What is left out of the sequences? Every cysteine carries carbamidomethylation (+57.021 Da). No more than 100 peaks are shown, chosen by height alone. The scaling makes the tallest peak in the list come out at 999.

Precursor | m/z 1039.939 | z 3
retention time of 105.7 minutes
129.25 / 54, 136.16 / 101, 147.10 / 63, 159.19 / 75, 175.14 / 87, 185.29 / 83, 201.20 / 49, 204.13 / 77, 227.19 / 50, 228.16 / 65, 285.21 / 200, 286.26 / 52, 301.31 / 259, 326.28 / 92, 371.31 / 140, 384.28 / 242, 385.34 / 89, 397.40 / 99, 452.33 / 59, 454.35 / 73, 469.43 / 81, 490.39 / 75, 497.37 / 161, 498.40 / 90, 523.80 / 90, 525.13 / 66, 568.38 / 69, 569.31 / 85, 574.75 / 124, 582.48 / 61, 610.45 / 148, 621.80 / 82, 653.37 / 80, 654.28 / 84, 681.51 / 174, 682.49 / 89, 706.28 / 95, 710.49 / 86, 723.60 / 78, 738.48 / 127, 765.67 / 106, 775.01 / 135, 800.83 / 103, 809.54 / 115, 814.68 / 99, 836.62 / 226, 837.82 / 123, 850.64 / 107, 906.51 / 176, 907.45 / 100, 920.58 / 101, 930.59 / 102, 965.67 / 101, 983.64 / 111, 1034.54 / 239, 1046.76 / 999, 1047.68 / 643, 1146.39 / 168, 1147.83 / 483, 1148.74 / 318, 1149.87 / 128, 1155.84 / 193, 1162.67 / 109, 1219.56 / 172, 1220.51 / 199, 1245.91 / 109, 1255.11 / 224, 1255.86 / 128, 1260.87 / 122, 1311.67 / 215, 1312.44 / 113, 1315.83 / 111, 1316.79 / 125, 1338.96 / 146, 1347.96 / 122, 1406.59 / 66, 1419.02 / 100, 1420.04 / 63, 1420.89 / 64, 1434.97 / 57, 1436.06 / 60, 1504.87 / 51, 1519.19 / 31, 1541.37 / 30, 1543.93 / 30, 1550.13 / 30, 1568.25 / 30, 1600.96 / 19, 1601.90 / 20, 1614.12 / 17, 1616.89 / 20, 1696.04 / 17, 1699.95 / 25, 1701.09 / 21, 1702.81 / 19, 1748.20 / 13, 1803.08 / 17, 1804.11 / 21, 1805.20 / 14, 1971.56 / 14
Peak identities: [(175.14, "y1 +R"), (371.31, "y3 +PV"), (836.62, "y8"), (1046.76, "y10 +PL"), (1147.83, "y11 +T"), (1260.87, "y12 +L"), (1347.96, "y13 +S"), (1419.02, "y14 +A"), (1803.08, "y18"), (1219.56, "y26^2+"), (1255.11, "y27^2+ +A"), (1311.67, "y28^2+ +I"), (285.21, "b3 +GVQ"), (384.28, "b4 +V"), (497.37, "b5 +I"), (610.45, "b6 +I"), (681.51, "b7 +A"), (738.48, "b8 +G"), (809.54, "b9 +A"), (1315.83, "b15"), (1600.96, "b18 +PGM"), (800.83, "b18^2+"), (1699.95, "b19 +V"), (850.64, "b19^2+"), (452.33, "y4-H2O"), (1146.39, "y24-H2O^2+"), (1245.91, "y27-H2O^2+"), (920.58, "b21-H2O^2+"), (129.25, "a2"), (582.48, "a6"), (906.51, "b11-NH3 or y29-H2O^3+"), (385.34, "b4 13C"), (682.49, "b7 13C"), (837.82, "y8 13C"), (1047.68, "y10 13C"), (1148.74, "y11 13C"), (1420.04, "y14 13C"), (1601.90, "b18 13C"), (1701.09, "b19 13C"), (1804.11, "y18 13C")]
Match: GVQVIIAGAGGAAHLPGMVASLTPLPVIGVPVR [very strong, 99%]
Modifications: none
Formula: C142H241N39O37S
Theoretical neutral mass: 3116.7896 Da
Bond coverage: 17 of 32
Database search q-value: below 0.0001
Precursor neutral mass: 3116.795 Da

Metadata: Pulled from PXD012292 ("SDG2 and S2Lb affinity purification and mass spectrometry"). The analysed material came from Arabidopsis thaliana. The sample: material: seedlings; time: 10 days old. Proteins were subjected to digestion with trypsin. MS/MS acquired on Orbitrap Fusion. Low-resolution MS/MS; allow 0.5 m/z on fragment masses.